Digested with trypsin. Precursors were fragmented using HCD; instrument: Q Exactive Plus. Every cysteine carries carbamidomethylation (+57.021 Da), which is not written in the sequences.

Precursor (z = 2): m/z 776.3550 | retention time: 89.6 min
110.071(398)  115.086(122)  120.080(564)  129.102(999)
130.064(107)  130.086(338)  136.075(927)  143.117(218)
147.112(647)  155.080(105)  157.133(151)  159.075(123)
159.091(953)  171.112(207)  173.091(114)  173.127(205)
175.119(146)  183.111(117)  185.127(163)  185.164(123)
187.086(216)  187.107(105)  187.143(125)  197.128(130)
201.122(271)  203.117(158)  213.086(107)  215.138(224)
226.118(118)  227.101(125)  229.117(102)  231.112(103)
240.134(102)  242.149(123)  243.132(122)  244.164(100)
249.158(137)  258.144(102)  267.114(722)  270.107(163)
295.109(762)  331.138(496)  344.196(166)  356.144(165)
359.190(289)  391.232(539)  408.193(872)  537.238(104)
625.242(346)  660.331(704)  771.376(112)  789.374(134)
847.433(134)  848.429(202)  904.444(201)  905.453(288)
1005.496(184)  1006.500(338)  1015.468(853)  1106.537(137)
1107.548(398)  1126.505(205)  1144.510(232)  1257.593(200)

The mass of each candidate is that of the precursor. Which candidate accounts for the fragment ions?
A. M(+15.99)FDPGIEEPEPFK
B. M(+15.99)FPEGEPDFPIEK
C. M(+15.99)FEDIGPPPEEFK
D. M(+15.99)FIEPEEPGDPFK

D
Ion matches (b and y): 4 for A, 3 for B, 3 for C and 10 for D.

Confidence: high, 99%
Identified fragments: 129.102: y1-H2O, 408.193: b3, 1015.468: y9, 295.109: b2, 267.114: a2, 660.331: y6, 147.112: y1, 120.080: imm(F), 391.232: y3, 625.242: PEEPGD internal, 130.086: y1-NH3, 1144.510: y10, 1126.505: y10-H2O, 1257.593: y11, 344.196: b3-CH4SO, 356.144: EPE internal, 270.107: PGD internal, 789.374: y7, 537.238: b4, 231.112: b2-CH4SO